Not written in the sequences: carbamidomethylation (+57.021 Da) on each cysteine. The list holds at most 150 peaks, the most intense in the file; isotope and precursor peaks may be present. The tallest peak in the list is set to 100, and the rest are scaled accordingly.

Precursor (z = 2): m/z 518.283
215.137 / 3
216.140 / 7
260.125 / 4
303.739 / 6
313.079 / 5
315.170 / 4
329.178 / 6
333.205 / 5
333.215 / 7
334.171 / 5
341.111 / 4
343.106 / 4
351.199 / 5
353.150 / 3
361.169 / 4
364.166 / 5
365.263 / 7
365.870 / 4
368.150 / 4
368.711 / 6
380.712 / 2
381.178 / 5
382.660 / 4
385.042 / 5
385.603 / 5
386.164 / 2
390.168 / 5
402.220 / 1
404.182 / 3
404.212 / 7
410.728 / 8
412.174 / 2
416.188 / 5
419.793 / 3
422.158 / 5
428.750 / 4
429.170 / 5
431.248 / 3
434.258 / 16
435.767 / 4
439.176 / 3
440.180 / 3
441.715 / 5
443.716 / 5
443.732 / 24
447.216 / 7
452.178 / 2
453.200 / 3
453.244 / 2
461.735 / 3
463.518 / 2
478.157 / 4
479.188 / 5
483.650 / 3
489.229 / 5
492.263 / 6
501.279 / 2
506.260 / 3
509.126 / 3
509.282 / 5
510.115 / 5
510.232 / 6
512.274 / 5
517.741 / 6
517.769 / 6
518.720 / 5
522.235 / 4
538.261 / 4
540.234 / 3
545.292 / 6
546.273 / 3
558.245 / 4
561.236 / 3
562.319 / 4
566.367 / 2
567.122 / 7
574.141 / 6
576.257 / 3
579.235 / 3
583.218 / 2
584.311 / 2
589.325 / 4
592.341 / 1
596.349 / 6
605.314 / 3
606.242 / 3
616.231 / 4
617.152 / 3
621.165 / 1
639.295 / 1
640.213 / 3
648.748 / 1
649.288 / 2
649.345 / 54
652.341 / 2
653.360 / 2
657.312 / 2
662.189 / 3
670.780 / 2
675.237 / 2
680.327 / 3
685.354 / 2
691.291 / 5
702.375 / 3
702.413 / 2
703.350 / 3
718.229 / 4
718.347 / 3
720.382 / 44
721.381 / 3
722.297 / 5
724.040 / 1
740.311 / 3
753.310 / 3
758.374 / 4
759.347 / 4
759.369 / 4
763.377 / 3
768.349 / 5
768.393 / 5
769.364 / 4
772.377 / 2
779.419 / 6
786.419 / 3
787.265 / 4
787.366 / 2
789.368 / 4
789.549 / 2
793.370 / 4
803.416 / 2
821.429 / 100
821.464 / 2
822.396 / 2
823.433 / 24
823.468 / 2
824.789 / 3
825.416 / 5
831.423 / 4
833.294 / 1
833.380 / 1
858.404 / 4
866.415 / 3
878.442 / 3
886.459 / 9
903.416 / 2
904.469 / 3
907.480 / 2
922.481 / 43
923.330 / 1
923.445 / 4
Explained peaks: 821.429 y8+ | 649.345 y6+ | 720.382 y7+ | 922.481 y9+ | 434.258 y4+ | 545.292 y5-NH3+ | 509.282 prec-H2O++ | 562.319 y5+ | 361.169 int. TTAS | 703.350 b7+ | 215.137 b2+ | 721.381 y7+ iso1 | 702.375 y7-H2O+ | 904.469 y9-H2O+ | 803.416 y8-H2O+ | 772.377 b8-H2O+
Candidates:
* LTTASQTSVK, 0.99
Modifications: none; Molecular formula: C43H78N12O17; Share of listed intensity explained: 35%; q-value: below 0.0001; From protein: Nucleolar protein 7 (NOL7, Q3SZ46); Protein positions: 121-130; Protein's organism: Bos taurus; Measured neutral mass: 1034.551 Da; Order not fixed by the main ion series: S8-K10

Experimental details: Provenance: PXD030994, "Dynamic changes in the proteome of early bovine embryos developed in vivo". Sample source (organism): Bos taurus. Digestion: trypsin. Acquired on timsTOF Pro.